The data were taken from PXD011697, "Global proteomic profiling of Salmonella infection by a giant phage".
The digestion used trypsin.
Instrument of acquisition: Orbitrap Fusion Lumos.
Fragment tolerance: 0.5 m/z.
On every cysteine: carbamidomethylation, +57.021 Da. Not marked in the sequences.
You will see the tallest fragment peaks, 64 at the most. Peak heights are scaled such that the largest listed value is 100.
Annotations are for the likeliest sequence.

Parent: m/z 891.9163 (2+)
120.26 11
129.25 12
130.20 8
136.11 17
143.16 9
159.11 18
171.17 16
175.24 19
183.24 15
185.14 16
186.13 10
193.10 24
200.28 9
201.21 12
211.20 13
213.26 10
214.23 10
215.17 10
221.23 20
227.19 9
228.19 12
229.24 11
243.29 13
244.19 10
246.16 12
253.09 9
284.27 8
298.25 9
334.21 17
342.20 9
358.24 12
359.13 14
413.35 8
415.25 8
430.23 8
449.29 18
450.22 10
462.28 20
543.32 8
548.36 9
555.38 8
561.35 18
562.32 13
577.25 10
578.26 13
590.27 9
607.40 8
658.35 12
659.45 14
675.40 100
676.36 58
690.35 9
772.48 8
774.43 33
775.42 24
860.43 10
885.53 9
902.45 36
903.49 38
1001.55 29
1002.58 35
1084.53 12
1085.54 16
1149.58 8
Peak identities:
136.11 imm(Y)
159.11 imm(W)
175.24 y1
193.10 a2
221.23 b2
228.19 y2-H2O
246.16 y2
334.21 b3
342.20 y3-H2O
449.29 b4
578.26 y4
607.40 a5
658.35 y5-NH3
675.40 y5
676.36 y5+i
774.43 y6
902.45 y7
1001.55 y8
Matches: {"GYIDWM[Oxidation]VQVPW[Dioxidation]NAR": "85%"}
Theoretical neutral mass: 1781.8195 Da; Error: -0.8 ppm; Matched intensity: 44%; Backbone bonds with an ion: 10 of 13; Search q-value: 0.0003; Precursor neutral mass: 1781.818 Da; Order not fixed by the main ion series: G1-Y2, W5-M6, W11-N12